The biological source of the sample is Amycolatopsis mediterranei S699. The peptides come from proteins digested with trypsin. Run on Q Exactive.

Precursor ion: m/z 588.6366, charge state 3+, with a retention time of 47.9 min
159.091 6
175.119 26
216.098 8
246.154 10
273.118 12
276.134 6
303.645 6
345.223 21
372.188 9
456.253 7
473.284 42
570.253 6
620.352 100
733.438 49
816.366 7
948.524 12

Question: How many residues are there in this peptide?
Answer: Its length is 16 residues.

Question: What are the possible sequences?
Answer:
* TGNVDTVESQLFQVAR (confidence 99%)

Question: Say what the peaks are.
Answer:
y1 175.12
y2 246.15
y3 345.22
y4 473.28
y5 620.35
y6 733.44
y8 948.52
b3 273.12
b4 372.19
b8 816.37
y4-NH3 456.25
b6-H2O 570.25
internal-SQ 216.10
internal-FQ 276.13

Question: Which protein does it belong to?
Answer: ATP synthase subunit delta (atpH, A0A9R0P4Z2), residues 116 to 131.